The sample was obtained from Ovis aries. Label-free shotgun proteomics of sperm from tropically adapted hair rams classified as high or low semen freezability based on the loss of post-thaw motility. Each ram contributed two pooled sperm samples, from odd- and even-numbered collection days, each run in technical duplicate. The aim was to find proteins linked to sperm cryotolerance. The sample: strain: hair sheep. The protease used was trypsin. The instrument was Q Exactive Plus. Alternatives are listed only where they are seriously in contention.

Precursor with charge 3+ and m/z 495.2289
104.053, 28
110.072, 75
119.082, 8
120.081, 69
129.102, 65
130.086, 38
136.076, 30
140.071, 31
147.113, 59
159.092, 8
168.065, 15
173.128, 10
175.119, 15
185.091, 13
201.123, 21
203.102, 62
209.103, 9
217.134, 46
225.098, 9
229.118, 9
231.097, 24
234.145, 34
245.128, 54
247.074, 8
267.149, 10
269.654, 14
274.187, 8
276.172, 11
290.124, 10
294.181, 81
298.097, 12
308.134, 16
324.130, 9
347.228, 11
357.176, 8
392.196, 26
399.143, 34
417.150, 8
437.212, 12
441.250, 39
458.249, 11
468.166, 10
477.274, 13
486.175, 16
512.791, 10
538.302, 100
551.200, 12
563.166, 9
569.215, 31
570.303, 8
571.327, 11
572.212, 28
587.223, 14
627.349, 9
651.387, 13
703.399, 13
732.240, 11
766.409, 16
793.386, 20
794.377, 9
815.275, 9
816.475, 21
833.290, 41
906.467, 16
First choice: TC(+57.02)HSTMDLPFFK (99%)
Molecular formula: C66H98N16O19S2; Calculated monoisotopic mass: 1482.6636 Da; Precursor error: +0.9 ppm; Bond coverage: 9 of 11; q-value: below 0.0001; Precursor neutral mass: 1482.665 Da; Order not fixed by the main ion series: T1-H3
Peak identities:
104.053, 28 imm. M
110.072, 75 imm. H
119.082, 8 unknown
120.081, 69 imm. F
129.102, 65 y1-H2O
130.086, 38 y1-NH3
136.076, 30 unknown
140.071, 31 unknown
147.113, 59 y1
159.092, 8 unknown
168.065, 15 unknown
173.128, 10 unknown
175.119, 15 unknown
185.091, 13 unknown
201.123, 21 int DL-CO
203.102, 62 unknown
209.103, 9 unknown
217.134, 46 int PF-CO
225.098, 9 int HS
229.118, 9 int DL
231.097, 24 unknown
234.145, 34 unknown
245.128, 54 int PF
247.074, 8 int MD
267.149, 10 unknown
269.654, 14 y4(2+)
274.187, 8 unknown
276.172, 11 y2-H2O
290.124, 10 unknown
294.181, 81 y2
298.097, 12 int C(+57.02)H
308.134, 16 unknown
324.130, 9 unknown
347.228, 11 unknown
357.176, 8 unknown
392.196, 26 int PFF
399.143, 34 b3
417.150, 8 b7(2+)
437.212, 12 unknown
441.250, 39 y3
458.249, 11 unknown
468.166, 10 b4-H2O
477.274, 13 unknown
486.175, 16 b4
512.791, 10 unknown
538.302, 100 y4
551.200, 12 unknown
563.166, 9 unknown
569.215, 31 b5-H2O
570.303, 8 unknown
571.327, 11 unknown
572.212, 28 unknown
587.223, 14 b5
627.349, 9 unknown
651.387, 13 y5
703.399, 13 unknown
732.240, 11 unknown
766.409, 16 y6
793.386, 20 unknown
794.377, 9 unknown
815.275, 9 b7-H2O
816.475, 21 unknown
833.290, 41 b7
906.467, 16 unknown